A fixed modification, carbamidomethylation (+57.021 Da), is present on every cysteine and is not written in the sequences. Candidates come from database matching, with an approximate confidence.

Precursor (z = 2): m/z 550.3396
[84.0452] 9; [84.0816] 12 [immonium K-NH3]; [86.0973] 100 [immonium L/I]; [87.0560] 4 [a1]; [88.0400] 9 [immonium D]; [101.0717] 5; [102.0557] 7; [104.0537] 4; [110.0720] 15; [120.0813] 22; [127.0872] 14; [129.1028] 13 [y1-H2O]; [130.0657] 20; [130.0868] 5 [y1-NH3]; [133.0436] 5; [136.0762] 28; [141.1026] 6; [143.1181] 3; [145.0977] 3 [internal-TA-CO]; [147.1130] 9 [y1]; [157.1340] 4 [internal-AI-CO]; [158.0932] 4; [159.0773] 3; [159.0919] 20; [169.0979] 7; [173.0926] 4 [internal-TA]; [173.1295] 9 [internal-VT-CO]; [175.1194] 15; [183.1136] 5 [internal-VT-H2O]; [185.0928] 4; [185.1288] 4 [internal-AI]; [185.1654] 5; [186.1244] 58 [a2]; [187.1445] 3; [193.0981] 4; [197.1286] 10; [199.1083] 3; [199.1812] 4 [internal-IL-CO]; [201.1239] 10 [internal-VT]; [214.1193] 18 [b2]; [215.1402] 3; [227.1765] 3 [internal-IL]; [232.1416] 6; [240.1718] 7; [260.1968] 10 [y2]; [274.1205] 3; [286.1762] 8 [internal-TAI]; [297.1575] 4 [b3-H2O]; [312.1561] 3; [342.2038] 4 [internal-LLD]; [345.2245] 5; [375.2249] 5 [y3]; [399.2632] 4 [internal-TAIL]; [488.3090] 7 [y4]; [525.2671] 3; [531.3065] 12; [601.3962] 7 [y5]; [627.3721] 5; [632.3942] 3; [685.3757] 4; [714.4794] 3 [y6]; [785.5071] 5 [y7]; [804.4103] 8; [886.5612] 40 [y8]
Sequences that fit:
  NVTAILLDLK (0.99)
PTMs: none
Chemical formula: C50H90N12O15
Theoretical neutral mass: 1098.6649 Da
Precursor mass error: -0.2 ppm
Share of listed intensity explained: 57%
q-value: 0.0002
Source protein: Ribonuclease BN (rbn, A0A4Q2E9Y0)
Residues: 18-27
Species: Enterobacter cloacae
Neutral mass: 1098.665 Da
Order not shown by the fragments: N1-V2

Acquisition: The sample derives from Enterobacter cloacae. The sample: strain: ATCC 23355; material: cell lysate; extract: streptavidin enrichment of click-labelled proteins. Proteins were proteolysed with trypsin. Instrument: Q Exactive Plus. Fragment peaks have been charge-reduced to 1+ wherever their charge could be determined.